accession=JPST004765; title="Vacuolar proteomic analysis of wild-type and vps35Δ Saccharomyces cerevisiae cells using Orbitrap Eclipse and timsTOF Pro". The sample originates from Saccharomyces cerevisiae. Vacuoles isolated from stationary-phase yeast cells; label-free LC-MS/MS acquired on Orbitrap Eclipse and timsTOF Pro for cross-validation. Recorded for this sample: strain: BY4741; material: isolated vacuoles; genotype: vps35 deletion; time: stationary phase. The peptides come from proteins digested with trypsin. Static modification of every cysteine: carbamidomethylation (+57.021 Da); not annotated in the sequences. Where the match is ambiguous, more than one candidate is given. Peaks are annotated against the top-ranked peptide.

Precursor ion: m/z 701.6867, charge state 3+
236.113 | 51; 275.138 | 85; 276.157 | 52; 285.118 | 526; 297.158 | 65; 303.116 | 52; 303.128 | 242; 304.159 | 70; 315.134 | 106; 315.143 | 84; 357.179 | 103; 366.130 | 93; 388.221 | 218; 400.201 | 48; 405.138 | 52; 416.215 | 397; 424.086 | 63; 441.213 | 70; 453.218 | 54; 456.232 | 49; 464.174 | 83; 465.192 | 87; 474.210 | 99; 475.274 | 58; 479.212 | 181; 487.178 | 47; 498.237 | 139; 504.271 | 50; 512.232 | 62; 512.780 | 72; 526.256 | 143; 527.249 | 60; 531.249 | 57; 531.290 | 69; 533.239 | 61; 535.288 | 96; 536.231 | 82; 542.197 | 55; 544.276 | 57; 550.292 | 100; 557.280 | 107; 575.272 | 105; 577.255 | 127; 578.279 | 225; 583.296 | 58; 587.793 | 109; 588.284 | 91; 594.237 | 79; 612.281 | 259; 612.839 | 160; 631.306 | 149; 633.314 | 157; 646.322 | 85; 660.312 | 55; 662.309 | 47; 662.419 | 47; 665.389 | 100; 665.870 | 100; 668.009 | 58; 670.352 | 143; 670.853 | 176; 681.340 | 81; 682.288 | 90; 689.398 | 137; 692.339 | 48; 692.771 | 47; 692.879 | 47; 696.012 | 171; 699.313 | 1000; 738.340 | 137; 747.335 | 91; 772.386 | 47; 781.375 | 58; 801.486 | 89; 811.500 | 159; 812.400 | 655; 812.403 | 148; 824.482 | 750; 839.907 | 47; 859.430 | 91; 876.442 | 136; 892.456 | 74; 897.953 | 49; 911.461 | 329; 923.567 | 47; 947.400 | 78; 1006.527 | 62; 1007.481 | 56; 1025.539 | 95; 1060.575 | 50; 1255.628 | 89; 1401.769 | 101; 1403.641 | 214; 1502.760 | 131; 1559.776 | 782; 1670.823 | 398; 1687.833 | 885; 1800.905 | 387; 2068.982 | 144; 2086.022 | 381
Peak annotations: y2 +ER at 304.16 | y3 +H at 441.21 | y4 +G at 498.24 | y5 +N at 612.28 | y6 +S at 699.31 | y7 +L at 812.40 | y8 +V at 911.46 | y8^2 at 456.23 | y9^2 +L at 512.78 | y11^2 +LS at 612.84 | y12^2 +D at 670.35 | y13 +Y at 1502.76 | y14 +G at 1559.78 | y15 +Q at 1687.83 | y16 +L at 1800.91 | y18^3 +SN at 668.01 | b3 +TSN at 303.13 | b4 +L at 416.22 | b5 +Q at 544.28 | y6-NH3 at 682.29 | y9-H2O at 1006.53 | y9-NH3^2 at 504.27 | y15-NH3 at 1670.82 | y16-NH3^2 at 892.46 | b3-H2O at 285.12 | b5-H2O at 526.26 | b5-NH3 at 527.25 | b6-H2O at 583.30 | b7-NH3 at 747.34 | a3 at 275.14 | a4 at 388.22 | prec-NH3^3 at 696.01 | internal QGYD at 464.17 | internal YDLS at 479.21 | y12^2 13C at 670.85
Interpretation: TSNLQGYDLSLVLSNGHER (prob. 0.99)
Theoretical neutral mass: 2102.0392 Da | Mass error: -0.5 ppm | Intensity explained: 56% | Backbone bonds with an ion: 15 of 18 | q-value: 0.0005 | Protein: Chitin synthase 3 (CHS3, P29465) | Protein's organism: Saccharomyces cerevisiae | Precursor neutral mass: 2102.038 Da | Residues whose order the peaks leave open: S2-N3, L9-S10, E18-R19